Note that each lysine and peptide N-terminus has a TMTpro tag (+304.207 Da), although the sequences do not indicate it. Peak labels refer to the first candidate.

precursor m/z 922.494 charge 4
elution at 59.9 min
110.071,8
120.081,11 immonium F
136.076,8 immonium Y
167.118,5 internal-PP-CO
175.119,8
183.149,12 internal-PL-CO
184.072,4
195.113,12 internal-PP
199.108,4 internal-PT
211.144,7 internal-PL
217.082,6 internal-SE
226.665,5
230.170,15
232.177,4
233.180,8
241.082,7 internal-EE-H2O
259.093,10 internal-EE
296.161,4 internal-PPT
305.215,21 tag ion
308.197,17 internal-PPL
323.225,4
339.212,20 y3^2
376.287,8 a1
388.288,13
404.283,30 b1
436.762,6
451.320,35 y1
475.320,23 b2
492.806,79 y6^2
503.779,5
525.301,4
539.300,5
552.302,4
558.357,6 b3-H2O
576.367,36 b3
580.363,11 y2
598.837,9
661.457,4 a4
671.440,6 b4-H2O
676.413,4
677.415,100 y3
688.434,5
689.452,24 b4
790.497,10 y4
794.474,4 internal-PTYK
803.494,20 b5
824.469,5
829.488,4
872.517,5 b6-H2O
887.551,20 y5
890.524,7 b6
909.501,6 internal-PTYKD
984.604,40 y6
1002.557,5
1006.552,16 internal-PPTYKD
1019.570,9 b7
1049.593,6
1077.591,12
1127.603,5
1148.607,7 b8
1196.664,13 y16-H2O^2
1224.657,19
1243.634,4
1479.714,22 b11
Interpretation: VATLNSEEESDPPTYKDAFPPLPEK 0.99
Mods: only the fixed ones
Elemental formula: C148[13C]21H263N31[15N]6O53
Backbone bonds with an ion: 15 of 24
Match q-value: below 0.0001
From protein: Vigilin (HDLBP, Q00341)
Residues: 26-50
Species: Homo sapiens
Observed mass: 3685.947 Da
Stretches of unproven order: E9-D11, P12-F19

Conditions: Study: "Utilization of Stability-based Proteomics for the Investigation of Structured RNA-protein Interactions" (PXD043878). Organism of origin: Homo sapiens. Conditions of this sample: strain: LNCaP; material: nuclear lysate. Peptides were generated by digestion with trypsin. The measurements used Orbitrap Exploris 480 as the mass spectrometer and HCD for fragmentation.